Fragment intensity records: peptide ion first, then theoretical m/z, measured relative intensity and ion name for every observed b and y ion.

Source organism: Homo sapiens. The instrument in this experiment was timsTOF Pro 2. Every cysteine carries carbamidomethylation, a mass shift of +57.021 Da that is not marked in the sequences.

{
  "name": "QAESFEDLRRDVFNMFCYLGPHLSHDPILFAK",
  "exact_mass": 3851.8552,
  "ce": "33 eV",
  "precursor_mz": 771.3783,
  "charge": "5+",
  "mz": [329.1456,344.7232,470.7662,478.3024,563.2460,570.8242,639.3537,687.8801,688.4392,716.3908,772.9328,803.4662,807.3156,854.4079,854.4645,919.9282,934.4798,940.5251,993.4623,1027.5571,1073.4777,1155.0094],
  "h": [62,88,69,64,38,81,84,100,33,56,82,55,24,39,52,52,42,28,36,24,50,49],
  "label": ["b(3)","y(6)²⁺","y(8)²⁺","y(4)","b(5)","y(10)²⁺","y(11)²⁺","y(12)²⁺","y(6)","y(13)²⁺","y(14)²⁺","y(7)","b(7)","b(14)²⁺","y(15)²⁺","b(15)²⁺","y(16)²⁺","y(8)","b(16)²⁺","y(9)","b(17)²⁺","b(18)²⁺"]
}

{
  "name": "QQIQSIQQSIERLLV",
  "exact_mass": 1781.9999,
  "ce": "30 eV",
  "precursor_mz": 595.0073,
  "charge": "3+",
  "mz": [231.1703,257.1244,370.2085,371.7447,415.2607,479.2900,498.2671,500.3555,543.3193,585.2991,629.3981,643.3774,698.3832,720.3837,742.4822,763.9487,776.9257,826.4418,829.5142,833.4678,954.5003,957.5728,1041.5323,1085.6313,1283.6591,1285.7474],
  "h": [16,40,55,18,20,22,14,23,13,58,72,20,49,24,53,17,19,22,100,20,17,30,6,17,6,6],
  "label": ["y(2)","b(2)","b(3)","y(6)²⁺","y(7)²⁺","y(8)²⁺","b(4)","y(4)","y(9)²⁺","b(5)","y(5)","y(11)²⁺","b(6)","b(12)²⁺","y(6)","y(13)²⁺","b(13)²⁺","b(7)","y(7)","b(14)²⁺","b(8)","y(8)","b(9)","y(9)","b(11)","y(11)"]
}

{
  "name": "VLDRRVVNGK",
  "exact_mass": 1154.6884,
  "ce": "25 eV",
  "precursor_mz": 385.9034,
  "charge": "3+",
  "mz": [320.6981,328.1867,336.7112,414.7617,419.7665,472.2752,476.7880,505.2987,516.3140,528.8173,672.4152,739.4573,838.5258],
  "h": [100,59,85,92,74,54,94,80,79,97,64,49,71],
  "label": ["b(5)²⁺","b(3)","y(6)²⁺","y(7)²⁺","b(7)²⁺","y(8)²⁺","b(8)²⁺","b(9)²⁺","y(5)","y(9)²⁺","y(6)","b(6)","b(7)"]
}

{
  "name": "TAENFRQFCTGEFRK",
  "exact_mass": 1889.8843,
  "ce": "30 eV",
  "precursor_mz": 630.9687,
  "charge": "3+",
  "mz": [303.2139,360.1772,424.2065,522.7502,563.2460,577.7560,579.3250,586.7795,636.3464,664.8300,719.3471,737.3940,738.3643,795.3857,847.4057,859.9070,895.4256,897.4247,994.4741,1044.4932,1154.5048,1172.5518,1255.5525,1312.5739],
  "h": [17,47,53,54,23,83,11,44,45,41,41,72,49,99,42,100,44,31,30,33,57,15,41,29],
  "label": ["y(2)","b(6)²⁺","b(7)²⁺","y(8)²⁺","b(5)","b(9)²⁺","y(4)","y(9)²⁺","y(5)","y(10)²⁺","b(6)","y(6)","y(11)²⁺","y(12)²⁺","b(7)","y(13)²⁺","y(14)²⁺","y(7)","b(8)","y(8)","b(9)","y(9)","b(10)","b(11)"]
}

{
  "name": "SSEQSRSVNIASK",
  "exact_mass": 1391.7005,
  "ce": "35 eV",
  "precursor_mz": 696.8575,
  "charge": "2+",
  "mz": [234.1448,305.1819,532.3090,675.3057,861.4061,874.5105,975.4490,1088.5331,1159.5702],
  "h": [60,82,40,79,47,55,81,48,100],
  "label": ["y(2)","y(3)","y(5)","b(6)","b(8)","y(8)","b(9)","b(10)","b(11)"]
}

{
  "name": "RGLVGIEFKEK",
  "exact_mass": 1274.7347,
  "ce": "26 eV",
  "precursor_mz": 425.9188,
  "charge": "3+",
  "mz": [276.1554,276.1630,327.2139,404.2504,425.7371,426.2823,483.3038,551.3188,565.3218,596.3879,680.3614,725.4305,850.4669,872.4988,1000.5938],
  "h": [28,19,27,35,40,24,100,29,27,26,77,16,8,14,24],
  "label": ["y(2)","y(4)²⁺","b(3)","y(3)","y(7)²⁺","b(4)","b(5)","y(4)","b(10)²⁺","b(6)","y(5)","b(7)","y(7)","b(8)","b(9)"]
}

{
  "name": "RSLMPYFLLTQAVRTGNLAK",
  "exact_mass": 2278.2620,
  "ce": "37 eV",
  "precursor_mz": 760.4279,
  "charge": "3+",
  "mz": [218.1499,429.7614,445.2769,448.2284,465.2800,488.2650,502.2984,504.7704,561.3124,579.8331,585.3177,603.3461,611.8363,636.3751,692.9172,748.3810,759.4471,760.9183,766.4514,838.9689,858.5156,895.4495,896.5094,918.0035,929.5527,975.0249,1008.5335,1018.5717,1031.5669,1057.6113,1067.0854,1121.6176,1158.6589,1222.6653,1271.7430,1421.7610],
  "h": [32,47,28,30,44,59,26,80,33,42,7,26,32,50,42,30,21,41,48,49,46,100,21,26,25,31,43,31,34,54,27,21,30,33,8,19],
  "label": ["y(2)","y(8)²⁺","y(4)","b(7)²⁺","y(9)²⁺","b(4)","y(5)","b(8)²⁺","b(9)²⁺","y(11)²⁺","b(5)","y(6)","b(10)²⁺","y(12)²⁺","y(13)²⁺","b(6)","y(7)","b(13)²⁺","y(14)²⁺","b(14)²⁺","y(8)","b(7)","y(16)²⁺","b(16)²⁺","y(9)","b(17)²⁺","b(8)","y(18)²⁺","b(18)²⁺","y(10)","b(19)²⁺","b(9)","y(11)","b(10)","y(12)","b(12)"]
}

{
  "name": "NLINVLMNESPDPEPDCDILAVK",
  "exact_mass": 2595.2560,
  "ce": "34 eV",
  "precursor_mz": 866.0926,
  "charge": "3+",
  "mz": [317.2183,341.2183,455.2613,515.7655,554.3297,628.8132,667.4138,734.8530,798.4542,818.4440,899.9118,912.4971,965.4321,1021.9741,1030.5238,1041.5398,1128.5298,1128.5718,1256.6191,1340.6515],
  "h": [68,47,100,99,22,66,48,90,50,29,41,25,48,53,35,59,36,29,38,6],
  "label": ["y(3)","b(3)","b(4)","y(9)²⁺","b(5)","y(11)²⁺","b(6)","y(13)²⁺","b(7)","y(7)","y(16)²⁺","b(8)","y(17)²⁺","y(18)²⁺","y(9)","b(9)","y(20)²⁺","b(10)","y(11)","b(12)"]
}